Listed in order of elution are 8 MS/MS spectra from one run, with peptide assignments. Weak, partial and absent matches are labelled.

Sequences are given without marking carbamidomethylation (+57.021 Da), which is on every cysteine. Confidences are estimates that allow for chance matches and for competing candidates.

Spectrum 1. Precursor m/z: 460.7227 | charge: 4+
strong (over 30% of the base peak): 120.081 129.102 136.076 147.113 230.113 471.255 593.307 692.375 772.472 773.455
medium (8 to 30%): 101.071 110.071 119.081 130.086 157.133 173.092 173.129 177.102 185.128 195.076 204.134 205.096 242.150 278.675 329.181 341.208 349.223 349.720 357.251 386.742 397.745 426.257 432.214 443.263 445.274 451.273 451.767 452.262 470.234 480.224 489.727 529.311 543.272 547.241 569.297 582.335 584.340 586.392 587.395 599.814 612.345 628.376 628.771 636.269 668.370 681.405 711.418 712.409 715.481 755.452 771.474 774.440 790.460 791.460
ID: AGKDVLYDDTDDRAGTK (prob. 90%)
Marked peaks: {"147.11": "y1", "432.21": "y8^2", "489.73": "y9^2", "547.24": "y10^2", "628.77": "y11^2", "471.26": "b5", "584.34": "b6", "129.10": "y1-H2O", "130.09": "y1-NH3", "120.08": "b3-H2O^2", "480.22": "b9-H2O^2", "101.07": "a2", "443.26": "a5", "230.11": "int(AGT)", "136.08": "immonium Y"}
Looks chimeric with: LIRNDVVVHEGK, charge 3, m/z 460.26; its peaks: y2 204.13, y4 470.23, b5 612.35, y6 668.37, b6 711.42

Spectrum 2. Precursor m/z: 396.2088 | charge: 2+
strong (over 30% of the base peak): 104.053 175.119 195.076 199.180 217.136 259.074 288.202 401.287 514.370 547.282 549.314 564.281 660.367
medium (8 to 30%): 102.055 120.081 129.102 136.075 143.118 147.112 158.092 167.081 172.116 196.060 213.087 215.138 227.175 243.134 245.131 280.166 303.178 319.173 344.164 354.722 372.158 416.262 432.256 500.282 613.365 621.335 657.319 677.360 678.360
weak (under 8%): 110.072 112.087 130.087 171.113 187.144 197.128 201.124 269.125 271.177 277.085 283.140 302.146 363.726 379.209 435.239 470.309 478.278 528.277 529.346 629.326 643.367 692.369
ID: MLDLSGR (prob. 95%)
Marked peaks: {"175.12": "y1", "319.17": "y3", "432.26": "y4", "547.28": "y5", "660.37": "y6", "245.13": "b2", "158.09": "y1-NH3", "302.15": "y3-NH3", "217.14": "a2", "104.05": "immonium M", "112.09": "immonium R-NH3"}

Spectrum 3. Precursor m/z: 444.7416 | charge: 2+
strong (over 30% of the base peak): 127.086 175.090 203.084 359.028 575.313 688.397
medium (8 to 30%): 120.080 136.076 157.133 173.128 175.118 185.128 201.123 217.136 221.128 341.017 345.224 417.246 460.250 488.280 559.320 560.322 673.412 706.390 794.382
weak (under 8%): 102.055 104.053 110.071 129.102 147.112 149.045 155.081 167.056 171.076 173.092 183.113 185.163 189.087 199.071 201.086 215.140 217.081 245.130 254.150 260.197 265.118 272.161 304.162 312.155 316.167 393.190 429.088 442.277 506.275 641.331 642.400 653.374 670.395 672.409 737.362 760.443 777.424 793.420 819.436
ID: SELAALER (prob. 90%); alternatively ESLVDGIR (prob. 10%)
The fragments do not clearly separate these candidates.
Marked peaks for the first candidate: {"175.12": "y1", "304.16": "y2", "417.25": "y3", "488.28": "y4", "559.32": "y5", "672.41": "y6", "217.08": "b2", "199.07": "b2-H2O", "312.16": "b3-H2O", "189.09": "a2", "102.06": "immonium E"}

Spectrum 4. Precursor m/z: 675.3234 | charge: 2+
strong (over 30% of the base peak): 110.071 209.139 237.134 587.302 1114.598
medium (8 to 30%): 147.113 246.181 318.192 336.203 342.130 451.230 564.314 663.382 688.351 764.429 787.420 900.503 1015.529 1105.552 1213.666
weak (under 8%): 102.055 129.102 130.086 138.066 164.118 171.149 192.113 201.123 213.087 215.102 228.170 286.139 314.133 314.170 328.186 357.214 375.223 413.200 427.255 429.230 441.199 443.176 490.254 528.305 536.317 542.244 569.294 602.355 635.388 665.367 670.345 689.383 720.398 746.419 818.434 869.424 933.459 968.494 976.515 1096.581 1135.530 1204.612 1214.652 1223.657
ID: VDAMDESATAIAR (prob. 90%)
Marked peaks: {"602.36": "y6", "689.38": "y7", "818.43": "y8", "933.46": "y9", "1135.53": "y11", "215.10": "b2", "286.14": "b3", "102.06": "immonium E"}
Looks chimeric with: HVVDIVTPDEVK, charge 2, m/z 675.87; its peaks: y1 147.11, b2 237.13, y2 246.18, b3 336.20, y3 375.22, b4 451.23, b5 564.31, y5 587.30, b6 663.38, y6 688.35, b7 764.43, y7 787.42, y8 900.50, y9 1015.53, b10 1105.55, y10 1114.60, b11 1204.61, y11 1213.67

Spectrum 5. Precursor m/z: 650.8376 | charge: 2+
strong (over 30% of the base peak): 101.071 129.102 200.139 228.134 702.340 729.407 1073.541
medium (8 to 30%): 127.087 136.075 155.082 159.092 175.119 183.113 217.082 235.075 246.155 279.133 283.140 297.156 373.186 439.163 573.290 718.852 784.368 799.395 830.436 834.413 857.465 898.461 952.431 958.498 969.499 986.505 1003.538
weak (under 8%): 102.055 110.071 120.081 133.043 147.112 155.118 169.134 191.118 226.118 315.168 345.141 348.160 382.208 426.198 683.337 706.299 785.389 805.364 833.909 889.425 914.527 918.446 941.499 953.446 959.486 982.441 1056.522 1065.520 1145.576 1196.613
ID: NLSEQPCLIAR (prob. 99%)
Marked peaks: {"175.12": "y1", "246.16": "y2", "729.41": "y6", "857.47": "y7", "986.51": "y8", "1073.54": "y9", "228.13": "b2", "315.17": "b3", "1056.52": "y9-NH3", "297.16": "b3-H2O", "426.20": "b4-H2O", "200.14": "a2", "217.08": "int(SE)", "226.12": "int(QP)", "345.14": "int(SEQ)", "101.07": "immonium Q", "102.06": "immonium E", "133.04": "immonium C(cam)"}
Looks chimeric with: GPQVMAGYWQKPEETAR, charge 3, m/z 649.99; its peaks: b2 155.08, b3 283.14, b4 382.21, y6 702.34, y7 830.44, y8 958.50

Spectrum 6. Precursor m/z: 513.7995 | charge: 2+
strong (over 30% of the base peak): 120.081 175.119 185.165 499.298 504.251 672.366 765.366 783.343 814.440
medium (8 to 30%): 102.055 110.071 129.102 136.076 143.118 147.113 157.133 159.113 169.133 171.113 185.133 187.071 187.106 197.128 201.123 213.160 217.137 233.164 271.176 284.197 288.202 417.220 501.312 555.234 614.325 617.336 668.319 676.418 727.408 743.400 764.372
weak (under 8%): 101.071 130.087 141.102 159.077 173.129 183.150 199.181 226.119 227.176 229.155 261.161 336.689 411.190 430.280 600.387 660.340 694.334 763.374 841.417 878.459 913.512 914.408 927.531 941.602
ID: VISLDPNIR (prob. 90%)
Marked peaks: {"175.12": "y1", "288.20": "y2", "499.30": "y4", "614.33": "y5", "727.41": "y6", "814.44": "y7", "927.53": "y8", "213.16": "b2", "271.18": "y2-NH3", "185.17": "a2"}

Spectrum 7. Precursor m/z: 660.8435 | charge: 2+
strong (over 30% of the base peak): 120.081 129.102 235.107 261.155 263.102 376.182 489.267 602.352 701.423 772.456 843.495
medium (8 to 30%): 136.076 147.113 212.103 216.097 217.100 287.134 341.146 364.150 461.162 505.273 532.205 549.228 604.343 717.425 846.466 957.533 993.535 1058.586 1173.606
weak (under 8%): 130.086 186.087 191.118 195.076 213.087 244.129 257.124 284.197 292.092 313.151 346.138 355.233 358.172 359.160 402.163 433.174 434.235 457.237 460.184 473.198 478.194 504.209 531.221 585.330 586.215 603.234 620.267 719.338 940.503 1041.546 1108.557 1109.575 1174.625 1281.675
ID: FDTNAAVLIDNK (prob. 99%)
Marked peaks: {"147.11": "y1", "261.16": "y2", "376.18": "y3", "489.27": "y4", "602.35": "y5", "701.42": "y6", "772.46": "y7", "843.50": "y8", "957.53": "y9", "1058.59": "y10", "1173.61": "y11", "263.10": "b2", "364.15": "b3", "478.19": "b4", "549.23": "b5", "620.27": "b6", "719.34": "b7", "129.10": "y1-H2O", "130.09": "y1-NH3", "244.13": "y2-NH3", "358.17": "y3-H2O", "359.16": "y3-NH3", "585.33": "y5-NH3", "940.50": "y9-NH3", "1041.55": "y10-NH3", "346.14": "b3-H2O", "460.18": "b4-H2O", "461.16": "b4-NH3", "531.22": "b5-H2O", "532.21": "b5-NH3", "603.23": "b6-NH3", "235.11": "a2", "186.09": "int(NA)", "216.10": "int(TN)", "257.12": "int(NAA)", "284.20": "int(AVL)", "287.13": "int(TNA)", "355.23": "int(AAVL)", "402.16": "int(DTNA)", "120.08": "immonium F"}
Looks chimeric with: NPDFELVATASR, charge 2, m/z 660.34; its peaks: b2 212.10, y4 434.24, y5 505.27, y6 604.34, y7 717.43, y8 846.47, y9 993.54, y10 1108.56

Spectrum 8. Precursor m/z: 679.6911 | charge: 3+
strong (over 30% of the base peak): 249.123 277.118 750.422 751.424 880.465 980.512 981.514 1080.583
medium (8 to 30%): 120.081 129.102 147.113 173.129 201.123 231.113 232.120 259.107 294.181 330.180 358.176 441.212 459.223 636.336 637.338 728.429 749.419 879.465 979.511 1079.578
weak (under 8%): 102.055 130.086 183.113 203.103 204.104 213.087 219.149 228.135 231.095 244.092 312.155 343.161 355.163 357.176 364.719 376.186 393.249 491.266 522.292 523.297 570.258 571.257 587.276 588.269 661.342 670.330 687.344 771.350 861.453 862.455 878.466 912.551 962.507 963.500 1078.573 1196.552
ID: IGVDEQEPEQALPELITR (prob. 60%)
Marked peaks: {"728.43": "y6", "364.72": "y6^2", "912.55": "y8", "771.35": "b7", "1196.55": "b11", "102.06": "immonium E"}

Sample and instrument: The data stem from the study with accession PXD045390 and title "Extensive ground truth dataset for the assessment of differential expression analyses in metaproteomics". Digestion enzyme: trypsin. MS2 spectra: HCD, acquired on Orbitrap Exploris 480.